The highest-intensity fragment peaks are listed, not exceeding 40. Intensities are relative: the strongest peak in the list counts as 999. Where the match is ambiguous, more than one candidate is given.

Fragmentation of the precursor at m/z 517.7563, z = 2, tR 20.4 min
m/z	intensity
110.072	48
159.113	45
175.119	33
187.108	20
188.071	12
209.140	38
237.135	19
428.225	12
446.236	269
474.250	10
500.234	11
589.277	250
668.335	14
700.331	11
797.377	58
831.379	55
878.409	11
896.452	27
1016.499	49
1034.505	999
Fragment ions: y1 +R at 175.119, y4 +PSS at 446.236, b2 +SV at 187.108, b4 +MR at 474.250, b5 +D at 589.277, y4-H2O at 428.225, y7-NH3 at 831.379, a2 at 159.113, p at 1034.505
Call: SVMRDPSSR
Probability: 99%
Could also be: none
Monoisotopic mass: 1033.4975 Da | Precursor mass error: +0.5 ppm | Share of listed intensity explained: 85% | Protein's organism: Homo sapiens | Neutral mass: 1033.498 Da | Order taken from the database: S1-V2, M3-R4, P6-S8

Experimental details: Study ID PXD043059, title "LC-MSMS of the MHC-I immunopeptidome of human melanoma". Species of origin: Homo sapiens. The sample: extract: MHC class I immunoprecipitated peptides. The peptides were measured without protease digestion. Note that the instrument was orbitrap.